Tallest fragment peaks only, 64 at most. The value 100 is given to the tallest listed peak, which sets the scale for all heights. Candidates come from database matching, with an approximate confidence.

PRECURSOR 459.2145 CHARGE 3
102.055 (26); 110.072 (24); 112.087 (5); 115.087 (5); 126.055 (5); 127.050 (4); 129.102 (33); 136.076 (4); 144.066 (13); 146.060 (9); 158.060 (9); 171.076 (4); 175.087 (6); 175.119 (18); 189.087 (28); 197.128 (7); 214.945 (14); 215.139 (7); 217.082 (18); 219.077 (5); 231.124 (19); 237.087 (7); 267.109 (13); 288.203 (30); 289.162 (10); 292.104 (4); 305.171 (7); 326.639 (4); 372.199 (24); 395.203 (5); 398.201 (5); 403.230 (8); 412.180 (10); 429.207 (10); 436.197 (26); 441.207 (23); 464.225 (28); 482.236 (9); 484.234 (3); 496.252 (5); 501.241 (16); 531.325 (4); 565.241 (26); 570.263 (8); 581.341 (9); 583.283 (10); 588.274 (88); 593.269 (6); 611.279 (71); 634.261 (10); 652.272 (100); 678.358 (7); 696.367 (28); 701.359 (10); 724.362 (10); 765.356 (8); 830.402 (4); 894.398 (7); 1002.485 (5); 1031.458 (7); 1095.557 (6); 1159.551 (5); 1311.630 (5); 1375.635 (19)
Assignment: N[Deamidated]TKHEISEM[Oxidation]NR (confidence 98%)
Theoretical neutral mass: 1374.6198 Da
Matched intensity: 70%
Bond coverage: 9 of 10
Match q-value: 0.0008
Neutral mass: 1374.622 Da
Stretches of unproven order: N1-T2
Peak identities: 102.055 is imm E, 110.072 is imm H, 112.087 is imm R-NH3, 175.119 is y1, 189.087 is a2, 217.082 is b2, 267.109 is HE internal, 289.162 is y2, 326.639 is y5²⁺, 372.199 is y3-CH4SO, 395.203 is KHE internal, 436.197 is y3, 464.225 is b4-H2O, 482.236 is b4, 496.252 is TKHE internal, 501.241 is y4-CH4SO, 565.241 is y4, 583.283 is a5, 588.274 is y5-CH4SO, 593.269 is b5-H2O, 611.279 is b5, 634.261 is y5-H2O, 652.272 is y5, 696.367 is a6, 701.359 is y6-CH4SO, 724.362 is b6, 765.356 is y6, 830.402 is y7-CH4SO, 894.398 is y7, 1031.458 is y8, 1095.557 is y9-CH4SO, 1159.551 is y9, 1375.635 is parent

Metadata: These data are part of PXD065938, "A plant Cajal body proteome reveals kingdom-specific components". organism=Nicotiana benthamiana. Sample conditions: material: leaf; extract: streptavidin-enriched biotinylated proteins; treatment: biotin labelling; method: Q Exactive HF, top7; pooled peak list. Peptides were generated by digestion with trypsin. These are deconvoluted peaks, so an ion of higher charge, the precursor included, can appear at its 1+ m/z.